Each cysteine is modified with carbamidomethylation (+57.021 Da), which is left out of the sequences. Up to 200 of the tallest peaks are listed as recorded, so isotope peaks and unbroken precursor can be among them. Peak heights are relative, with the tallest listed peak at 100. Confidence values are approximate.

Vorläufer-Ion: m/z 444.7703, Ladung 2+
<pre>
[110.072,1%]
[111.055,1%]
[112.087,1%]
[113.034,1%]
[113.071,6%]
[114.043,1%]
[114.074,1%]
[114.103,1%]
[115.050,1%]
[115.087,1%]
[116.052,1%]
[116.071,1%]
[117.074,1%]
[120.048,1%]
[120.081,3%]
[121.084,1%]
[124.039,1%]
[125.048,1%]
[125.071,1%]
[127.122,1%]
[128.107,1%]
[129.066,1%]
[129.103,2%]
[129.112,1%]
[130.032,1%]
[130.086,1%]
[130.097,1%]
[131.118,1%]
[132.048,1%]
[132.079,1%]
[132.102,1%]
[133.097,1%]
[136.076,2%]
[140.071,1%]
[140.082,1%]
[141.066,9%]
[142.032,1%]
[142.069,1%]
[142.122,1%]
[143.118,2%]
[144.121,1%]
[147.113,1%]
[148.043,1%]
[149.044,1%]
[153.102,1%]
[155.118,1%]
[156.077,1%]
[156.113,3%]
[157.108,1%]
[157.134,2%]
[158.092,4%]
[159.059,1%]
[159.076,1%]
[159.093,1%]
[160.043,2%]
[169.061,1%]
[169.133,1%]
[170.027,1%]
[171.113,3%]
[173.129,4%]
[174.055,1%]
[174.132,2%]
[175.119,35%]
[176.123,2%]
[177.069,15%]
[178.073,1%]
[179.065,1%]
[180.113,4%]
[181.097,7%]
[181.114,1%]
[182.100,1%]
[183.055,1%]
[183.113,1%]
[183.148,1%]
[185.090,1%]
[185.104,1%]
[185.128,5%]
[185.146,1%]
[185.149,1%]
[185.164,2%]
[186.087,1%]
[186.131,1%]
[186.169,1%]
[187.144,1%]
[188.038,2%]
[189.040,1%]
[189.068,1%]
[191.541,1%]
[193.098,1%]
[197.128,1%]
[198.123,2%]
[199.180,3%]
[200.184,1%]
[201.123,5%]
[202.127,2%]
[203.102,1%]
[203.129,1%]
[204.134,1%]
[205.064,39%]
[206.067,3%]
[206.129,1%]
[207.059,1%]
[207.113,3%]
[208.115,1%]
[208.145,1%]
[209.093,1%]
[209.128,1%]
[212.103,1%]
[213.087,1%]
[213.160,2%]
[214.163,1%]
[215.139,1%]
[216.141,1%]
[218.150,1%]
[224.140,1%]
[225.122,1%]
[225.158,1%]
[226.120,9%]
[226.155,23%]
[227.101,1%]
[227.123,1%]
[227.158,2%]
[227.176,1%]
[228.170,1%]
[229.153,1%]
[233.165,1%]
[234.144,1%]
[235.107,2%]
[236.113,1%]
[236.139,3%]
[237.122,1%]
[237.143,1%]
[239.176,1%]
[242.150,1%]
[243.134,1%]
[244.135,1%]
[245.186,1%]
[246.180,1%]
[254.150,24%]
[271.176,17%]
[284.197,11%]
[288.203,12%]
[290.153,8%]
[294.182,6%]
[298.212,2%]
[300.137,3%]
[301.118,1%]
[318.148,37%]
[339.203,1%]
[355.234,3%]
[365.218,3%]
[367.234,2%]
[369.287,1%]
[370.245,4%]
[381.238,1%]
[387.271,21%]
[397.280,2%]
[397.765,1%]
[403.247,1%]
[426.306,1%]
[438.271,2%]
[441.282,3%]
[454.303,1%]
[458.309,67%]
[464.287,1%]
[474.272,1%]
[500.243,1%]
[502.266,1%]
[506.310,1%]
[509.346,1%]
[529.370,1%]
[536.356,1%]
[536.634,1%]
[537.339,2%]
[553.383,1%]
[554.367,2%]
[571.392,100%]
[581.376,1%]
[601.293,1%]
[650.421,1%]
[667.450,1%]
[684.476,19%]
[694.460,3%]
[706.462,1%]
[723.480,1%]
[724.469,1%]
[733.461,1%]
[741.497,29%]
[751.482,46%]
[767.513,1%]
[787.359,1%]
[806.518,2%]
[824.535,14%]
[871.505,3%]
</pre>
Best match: M[Oxidation]GLLAVIR
Match confidence: very high
Chemical formula: C39H73N11O10S; Theoretical neutral mass: 887.5263 Da; Share of listed intensity explained: 70%; Neutral mass: 887.526 Da
Peak annotations:
112.09 R-NH3 immonium
120.05 a1
129.11 R immonium
141.07 b2-CH4SO
142.07 b2-CH4SO iso1
143.12 GL-CO internal
144.12 GL-CO internal iso1
157.11 y1-H2O
157.13 LA-CO internal
158.09 y1-NH3
171.11 GL internal
175.12 y1
176.12 y1 iso1
177.07 a2
178.07 a2 iso1
185.13 LA internal
185.16 VI-CO internal
186.17 VI-CO internal iso1
199.18 LL-CO internal
200.18 LL-CO internal iso1
205.06 b2
206.07 b2 iso1
213.16 VI internal
214.16 VI internal iso1
227.18 LL internal
254.15 b3-CH4SO
271.18 y2-NH3
284.20 GLL internal
288.20 y2
290.15 a3
298.21 LLA internal
300.14 b3-H2O
318.15 b3
355.23 GLLA internal
367.23 b4-CH4SO
370.25 y3-NH3
387.27 y3
397.28 LLAV internal
438.27 b5-CH4SO
441.28 y4-NH3
458.31 y4
474.27 a5
502.27 b5
537.34 b6-CH4SO
554.37 y5-NH3
571.39 y5
650.42 b7-CH4SO
667.45 y6-NH3
684.48 y6
724.47 y7-NH3
741.50 y7

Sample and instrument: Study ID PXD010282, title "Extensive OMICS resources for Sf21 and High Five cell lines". Species listed for the study: Spodoptera frugiperda and Trichoplusia ni. The sample: strain: Sf21; material: cells; extract: tryptic peptides, high pH reversed-phase prefractionated; method: MaxQuant Andromeda peak list, HCD FTMS. Digest: trypsin. Multiply charged fragments may be listed at their singly charged m/z, since the data were charge-deconvoluted.